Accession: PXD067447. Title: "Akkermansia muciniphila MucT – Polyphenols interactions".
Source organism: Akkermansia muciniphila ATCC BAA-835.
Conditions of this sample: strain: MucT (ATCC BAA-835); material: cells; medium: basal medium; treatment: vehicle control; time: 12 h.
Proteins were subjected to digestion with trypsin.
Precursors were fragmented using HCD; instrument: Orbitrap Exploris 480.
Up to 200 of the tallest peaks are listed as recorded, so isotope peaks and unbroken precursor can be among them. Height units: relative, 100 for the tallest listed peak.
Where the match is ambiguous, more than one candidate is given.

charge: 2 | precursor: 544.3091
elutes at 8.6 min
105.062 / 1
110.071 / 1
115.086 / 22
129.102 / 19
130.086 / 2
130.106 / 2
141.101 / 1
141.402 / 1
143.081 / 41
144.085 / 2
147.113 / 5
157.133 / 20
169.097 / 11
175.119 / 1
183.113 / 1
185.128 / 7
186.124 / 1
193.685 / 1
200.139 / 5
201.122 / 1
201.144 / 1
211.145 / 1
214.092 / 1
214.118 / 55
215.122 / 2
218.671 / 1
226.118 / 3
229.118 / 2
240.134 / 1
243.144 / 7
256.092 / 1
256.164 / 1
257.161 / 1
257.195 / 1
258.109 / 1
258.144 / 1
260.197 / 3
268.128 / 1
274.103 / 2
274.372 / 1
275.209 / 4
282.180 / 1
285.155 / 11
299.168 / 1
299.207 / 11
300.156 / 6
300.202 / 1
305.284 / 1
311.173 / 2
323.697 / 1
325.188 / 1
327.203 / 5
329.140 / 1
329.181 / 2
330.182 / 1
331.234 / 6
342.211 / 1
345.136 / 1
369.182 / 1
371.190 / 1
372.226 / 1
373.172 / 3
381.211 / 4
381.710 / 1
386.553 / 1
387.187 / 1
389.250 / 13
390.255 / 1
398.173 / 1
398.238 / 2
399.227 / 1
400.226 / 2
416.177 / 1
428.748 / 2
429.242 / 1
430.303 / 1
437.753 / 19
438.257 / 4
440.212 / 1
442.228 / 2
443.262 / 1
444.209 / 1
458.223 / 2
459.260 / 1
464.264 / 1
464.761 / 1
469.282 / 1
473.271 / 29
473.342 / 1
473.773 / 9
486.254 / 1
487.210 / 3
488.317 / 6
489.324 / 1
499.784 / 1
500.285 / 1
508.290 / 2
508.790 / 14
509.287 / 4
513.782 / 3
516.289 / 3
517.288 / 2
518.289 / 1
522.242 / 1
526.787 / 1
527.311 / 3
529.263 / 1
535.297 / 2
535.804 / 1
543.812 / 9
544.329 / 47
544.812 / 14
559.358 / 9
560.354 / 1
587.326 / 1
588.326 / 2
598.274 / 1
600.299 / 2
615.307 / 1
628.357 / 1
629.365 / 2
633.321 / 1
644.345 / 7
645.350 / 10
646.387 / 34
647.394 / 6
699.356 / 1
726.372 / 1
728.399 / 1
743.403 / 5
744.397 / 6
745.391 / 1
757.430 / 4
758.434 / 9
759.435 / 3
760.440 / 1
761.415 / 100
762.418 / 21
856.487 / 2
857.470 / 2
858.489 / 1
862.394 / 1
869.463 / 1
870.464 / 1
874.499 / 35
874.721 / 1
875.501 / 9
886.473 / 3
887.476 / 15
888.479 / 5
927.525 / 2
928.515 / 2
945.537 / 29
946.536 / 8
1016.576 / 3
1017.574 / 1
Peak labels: y1+ +K = 147.11; y2+ +K = 275.21; y3+ +N = 389.25; y4+ +V = 488.32; y5+ +A = 559.36; y6+ +S = 646.39; y6++ = 323.70; y7+ +D = 761.42; y7++ = 381.21; y8+ +I = 874.50; y8++ = 437.75; y9+ +A = 945.54; y9++ = 473.27; y10+ +A = 1016.58; y10++ = 508.79; b2+ +AA = 143.08; b3+ +A = 214.12; b4+ +I = 327.20; b5+ +D = 442.23; b6+ +S = 529.26; b7+ +A = 600.30; y1-H2O+ = 129.10; y1-NH3+ = 130.09; y2-H2O+ = 257.20; y3-NH3+ = 372.23; y6-NH3+ = 629.37; y7-H2O+ = 743.40; y8-H2O+ = 856.49; y8-NH3+ = 857.47; y8-H2O++ = 428.75; y8-NH3++ = 429.24; y9-H2O+ = 927.53; y9-NH3+ = 928.52; y9-H2O++ = 464.26; y10-H2O++ = 499.78; a2+ = 115.09; a3+ = 186.12; a4+ = 299.21; AI-CO internal = 157.13; AI internal = 185.13; ID-CO internal = 201.12; ID internal = 229.12; SAV-H2O internal = 240.13; NK internal = 243.14; DSA-H2O internal = 256.09; AAI internal = 256.16; SAV internal = 258.14; DSA internal = 274.10; AVN internal = 285.16; AID internal = 300.16; VNK internal = 342.21; AAID internal = 371.19; DSAV internal = 373.17; AIDS internal = 387.19; y1-H2O+ isotope = 130.11; b2+ isotope = 144.09; b3+ isotope = 215.12; y7++ isotope = 381.71; y3+ isotope = 390.26; y8++ isotope = 438.26; y9++ isotope = 473.77; y4+ isotope = 489.32; y10++ isotope = 509.29; y6+ isotope = 647.39; y7+ isotope = 762.42; y8+ isotope = 875.50; y9+ isotope = 946.54; y10+ isotope = 1017.57
First choice: AAAIDSAVNKK
Est. probability: 0.99
PTMs: none
Elemental formula: C46H82N14O16
Matched intensity: 72%
Bond coverage: 10 of 10
Species: Akkermansia muciniphila
Probably mixed in: AKELGAGAVNR (2+, m/z 543.31): y1+ = 175.12; b2+ = 200.14; b3+ = 329.18; y5+ = 516.29; y6+ = 587.33; y7+ = 644.35; y8+ = 757.43; y9+ = 886.47